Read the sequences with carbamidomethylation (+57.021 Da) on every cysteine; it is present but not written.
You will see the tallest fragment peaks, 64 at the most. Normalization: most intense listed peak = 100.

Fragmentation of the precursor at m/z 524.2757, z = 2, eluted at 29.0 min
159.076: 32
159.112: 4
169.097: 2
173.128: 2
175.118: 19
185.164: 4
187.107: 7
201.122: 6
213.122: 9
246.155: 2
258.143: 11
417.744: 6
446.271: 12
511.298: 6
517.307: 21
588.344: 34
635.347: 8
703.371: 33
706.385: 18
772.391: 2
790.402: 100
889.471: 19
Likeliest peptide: SAVSN[Deamidated]AASIAR
P(correct): 99%
Lower-ranked matches: none
Precursor error: +1.2 ppm
Matched intensity: 86%
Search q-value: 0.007
Peak assignments:
159.076: 32 b2
159.112: 4 internal VS-28
169.097: 2 internal VS-18
173.128: 2 internal SI-28
175.118: 19 y1
185.164: 4 none
187.107: 7 internal VS
201.122: 6 internal SI
213.122: 9 none
246.155: 2 y2
258.143: 11 b3
417.744: 6 none
446.271: 12 y4
511.298: 6 none
517.307: 21 y5
588.344: 34 y6
635.347: 8 none
703.371: 33 y7
706.385: 18 none
772.391: 2 y8-18
790.402: 100 y8
889.471: 19 y9

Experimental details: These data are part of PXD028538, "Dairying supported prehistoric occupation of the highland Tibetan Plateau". Calculus demineralized in EDTA, SP3 protocol (GuHCl, TCEP, CAA, magnetic beads), trypsin digestion, C18 StageTip desalting; nanoACQUITY C18 HSS T3 nanoLC, Q Exactive DDA top-12 HCD, positive mode. Digestion was done with trypsin. Instrument = Q Exactive.